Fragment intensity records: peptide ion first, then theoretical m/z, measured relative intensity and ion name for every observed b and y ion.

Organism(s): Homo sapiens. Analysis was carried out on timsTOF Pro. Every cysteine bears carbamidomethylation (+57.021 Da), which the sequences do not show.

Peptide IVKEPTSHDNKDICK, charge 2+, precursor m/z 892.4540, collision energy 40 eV
307.143 | 6377 y2
470.297 | 6626 b4
535.254 | 4624 y4
663.349 | 10000 y5
668.398 | 3501 b6
755.430 | 1625 b7
777.392 | 2625 y6
892.419 | 9873 y7
892.489 | 5249 b8
1217.558 | 5498 y10
1314.611 | 1250 y11
1364.680 | 3501 b12

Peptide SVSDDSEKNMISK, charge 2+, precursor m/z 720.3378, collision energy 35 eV
347.229 | 7788 y3
389.167 | 2886 b4
504.194 | 10000 b5
592.312 | 5864 y5
720.407 | 4231 y6
849.450 | 2500 y7
962.406 | 3364 b9
1093.447 | 2212 b10
1166.536 | 4424 y10
1253.568 | 3174 y11

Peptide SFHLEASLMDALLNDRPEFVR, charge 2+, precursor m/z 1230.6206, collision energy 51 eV
485.251 | 9185 b4
614.293 | 9590 b5
647.351 | 10000 y5
803.452 | 4897 y6
1131.514 | 9185 b10
1329.727 | 6123 y11

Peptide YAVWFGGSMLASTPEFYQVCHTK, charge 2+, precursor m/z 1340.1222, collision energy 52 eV
235.108 | 4697 b2
334.176 | 7578 b3
520.255 | 3789 b4
545.250 | 1515 y4
667.324 | 10000 b5
772.377 | 1818 y6
781.367 | 4697 b7
868.399 | 3789 b8
935.440 | 1666 y7
1112.523 | 3635 b10
1468.693 | 5151 b14

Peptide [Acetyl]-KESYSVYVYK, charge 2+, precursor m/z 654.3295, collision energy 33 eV
310.176 | 10000 y2
409.245 | 3286 y3
572.308 | 7427 y4
637.283 | 8569 b5
736.351 | 3428 b6
758.408 | 3428 y6
899.415 | 8145 b7
921.472 | 3286 y7
998.483 | 3428 b8

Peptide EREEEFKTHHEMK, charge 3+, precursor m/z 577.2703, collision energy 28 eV
407.196 | 5137 y3
474.725 | 5415 b7²⁺
529.266 | 7085 y8²⁺
544.236 | 4443 b4
544.255 | 4861 y4
593.778 | 6528 b9²⁺
662.307 | 6807 b10²⁺
673.279 | 9443 b5
681.314 | 3472 y5
726.829 | 8887 b11²⁺
782.361 | 7637 y6
792.349 | 10000 b12²⁺
820.347 | 5835 b6

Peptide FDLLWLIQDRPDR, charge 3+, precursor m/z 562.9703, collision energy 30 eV
263.103 | 3750 b2
272.154 | 3645 y4²⁺
376.187 | 3699 b3
387.199 | 2291 y3
393.696 | 3855 y6²⁺
450.238 | 5679 y7²⁺
489.271 | 1875 b4
506.780 | 3699 y8²⁺
543.300 | 4011 y4
599.820 | 8696 y9²⁺
656.362 | 10000 y10²⁺
658.327 | 3125 y5
675.350 | 2135 b5
712.904 | 8960 y11²⁺
770.418 | 3438 y12²⁺
786.385 | 521 y6
899.469 | 1510 y7
1012.553 | 2084 y8

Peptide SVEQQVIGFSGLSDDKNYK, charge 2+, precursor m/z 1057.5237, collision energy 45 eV
310.176 | 2452 y2
316.150 | 2264 b3
424.219 | 8682 y3
444.209 | 7168 b4
552.314 | 10000 y4
572.267 | 2452 b5
667.341 | 2075 y5
671.336 | 6416 b6
784.420 | 4341 b7
869.400 | 9434 y7
982.484 | 2075 y8
988.510 | 3774 b9
1039.505 | 5659 y9
1126.537 | 1887 y10
1132.563 | 4717 b11
1273.606 | 7168 y11
1330.627 | 5474 y12
1443.711 | 4717 y13
1542.780 | 2452 y14